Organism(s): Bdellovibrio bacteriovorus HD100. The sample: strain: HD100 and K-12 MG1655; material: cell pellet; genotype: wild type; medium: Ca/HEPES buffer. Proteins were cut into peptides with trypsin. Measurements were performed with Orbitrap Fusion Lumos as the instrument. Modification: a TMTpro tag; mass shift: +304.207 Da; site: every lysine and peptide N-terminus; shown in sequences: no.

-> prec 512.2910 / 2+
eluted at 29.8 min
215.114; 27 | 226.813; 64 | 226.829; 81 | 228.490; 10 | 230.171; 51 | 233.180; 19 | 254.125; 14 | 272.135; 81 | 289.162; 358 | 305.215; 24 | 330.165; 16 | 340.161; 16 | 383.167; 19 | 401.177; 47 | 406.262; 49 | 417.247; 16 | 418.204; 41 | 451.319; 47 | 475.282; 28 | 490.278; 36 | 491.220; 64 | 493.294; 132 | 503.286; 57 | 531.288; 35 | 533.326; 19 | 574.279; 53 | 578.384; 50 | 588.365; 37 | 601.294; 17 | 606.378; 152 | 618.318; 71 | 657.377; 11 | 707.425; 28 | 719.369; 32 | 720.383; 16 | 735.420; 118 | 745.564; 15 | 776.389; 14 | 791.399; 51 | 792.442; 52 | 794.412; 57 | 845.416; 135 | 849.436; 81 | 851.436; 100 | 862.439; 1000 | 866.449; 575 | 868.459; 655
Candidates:
#1 TSIEGGR - 99%
Elemental formula: C36[13C]7H75N11[15N]2O15; Precursor mass error: -0.7 ppm; Intensity explained: 30%; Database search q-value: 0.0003; Protein: PilC bacterial type II secretion system protein (pilC, Q6MMW2); Protein's organism: Bdellovibrio bacteriovorus; Precursor neutral mass: 1022.567 Da; Order not fixed by the main ion series: G6-R7
Ions assigned:
215.114; 27 "y2-NH3+" | 226.813; 64 "?" | 226.829; 81 "?" | 228.490; 10 "?" | 230.171; 51 "?" | 233.180; 19 "?" | 254.125; 14 "?" | 272.135; 81 "y3-NH3+" | 289.162; 358 "y3+" | 305.215; 24 "whole tag" | 330.165; 16 "int. SIE" | 340.161; 16 "?" | 383.167; 19 "?" | 401.177; 47 "y4-NH3+" | 406.262; 49 "b1+" | 417.247; 16 "?" | 418.204; 41 "y4+" | 451.319; 47 "?" | 475.282; 28 "b2-H2O+" | 490.278; 36 "?" | 491.220; 64 "?" | 493.294; 132 "b2+" | 503.286; 57 "parent-H2O++" | 531.288; 35 "y5+" | 533.326; 19 "?" | 574.279; 53 "?" | 578.384; 50 "a3+" | 588.365; 37 "b3-H2O+" | 601.294; 17 "y6-NH3+" | 606.378; 152 "b3+" | 618.318; 71 "y6+" | 657.377; 11 "?" | 707.425; 28 "a4+" | 719.369; 32 "?" | 720.383; 16 "?" | 735.420; 118 "b4+" | 745.564; 15 "?" | 776.389; 14 "?" | 791.399; 51 "?" | 792.442; 52 "b5+" | 794.412; 57 "?" | 845.416; 135 "?" | 849.436; 81 "?" | 851.436; 100 "?" | 862.439; 1000 "?" | 866.449; 575 "?" | 868.459; 655 "?"